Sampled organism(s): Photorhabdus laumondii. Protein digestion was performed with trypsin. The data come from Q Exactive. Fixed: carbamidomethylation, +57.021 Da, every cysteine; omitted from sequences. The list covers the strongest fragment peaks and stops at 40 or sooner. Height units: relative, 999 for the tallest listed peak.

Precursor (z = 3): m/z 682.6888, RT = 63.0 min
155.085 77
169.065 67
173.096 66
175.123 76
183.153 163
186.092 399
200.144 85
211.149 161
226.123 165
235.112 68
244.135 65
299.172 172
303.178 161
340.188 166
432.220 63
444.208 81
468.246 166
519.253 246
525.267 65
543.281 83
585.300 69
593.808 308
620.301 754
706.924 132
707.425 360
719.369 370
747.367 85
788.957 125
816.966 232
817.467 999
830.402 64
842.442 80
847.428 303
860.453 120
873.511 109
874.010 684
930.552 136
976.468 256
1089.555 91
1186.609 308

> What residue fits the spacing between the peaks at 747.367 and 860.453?
Spacing 113.086 -> leucine or isoleucine (L/I), residue mass 113.084.

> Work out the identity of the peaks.
303.178 (y2); 432.220 (y3); 519.253 (y4); 620.301 (y5); 719.369 (y6); 847.428 (y7); 976.468 (y8); 1089.555 (y9); 1186.609 (y10); 593.808 (y10^2+); 444.208 (b5); 543.281 (b6); 747.367 (b8); 860.453 (b9); 830.402 (y7-NH3); 585.300 (y10-NH3^2+); 525.267 (b6-H2O); 842.442 (b9-H2O); 155.085 (TA-H2O internal); 173.096 (TA internal); 183.153 (LP-CO internal); 211.149 (LP internal); 340.188 (PLE internal); 468.246 (PLEQ internal)

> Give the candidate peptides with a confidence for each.
1. ATAAEVFGLPLEQVTSEQR, probability 99%

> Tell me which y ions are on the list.
y2, y3, y4, y5, y6, y7, y8, y9 and y10.

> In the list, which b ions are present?
b5, b6, b8 and b9.

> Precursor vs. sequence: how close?
The theoretical m/z is 682.6883, which gives an error of +0.8 ppm.